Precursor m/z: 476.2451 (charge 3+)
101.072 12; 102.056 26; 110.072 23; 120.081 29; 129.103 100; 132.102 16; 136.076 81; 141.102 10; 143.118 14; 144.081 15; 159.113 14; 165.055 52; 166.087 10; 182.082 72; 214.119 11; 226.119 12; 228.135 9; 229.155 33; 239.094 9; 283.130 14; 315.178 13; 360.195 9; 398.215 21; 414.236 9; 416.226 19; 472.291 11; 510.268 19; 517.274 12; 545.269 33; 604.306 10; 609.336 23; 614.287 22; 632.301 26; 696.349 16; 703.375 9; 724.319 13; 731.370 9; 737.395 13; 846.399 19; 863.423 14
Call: RSATESVDKGLTY (secure)
Calculated mass: 1425.7100 Da | Error: +2.4 ppm | Share of listed intensity explained: 45% | Protein match: Large ribosomal subunit protein bL20 (rplT, A0A0K2G7B9) | Position in protein: 33-45 | Observed mass: 1425.713 Da | Order not shown by the fragments: R1-A3, K9-L11
Assignments:
102.06 → Imm-E
136.08 → Imm-Y
182.08 → y1
283.13 → y2
315.18 → b3
398.22 → y7^2+
414.24 → DKGL internal
416.23 → b4
517.27 → a5
545.27 → b5
604.31 → a6
614.29 → b6-18
632.30 → b6
703.38 → a7
731.37 → b7
846.40 → b8
Probable second peptide in the scan: GGVQVSRTF [z=2] - y1 166.09, b3 214.12, y4 510.27, y5 609.34, y6 737.40

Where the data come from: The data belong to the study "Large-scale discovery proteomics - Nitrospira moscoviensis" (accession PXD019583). Sample origin: Nitrospira moscoviensis. Sample details: strain: M-1; genome: NZ_CP011801.1; material: cells; medium: NOB mineral salts medium with nitrite; setting: membrane bioreactor, steady state; extract: membrane protein fraction (DDM solubilised). Proteins were subjected to digestion with chymotrypsin. The instrument used was Q Exactive.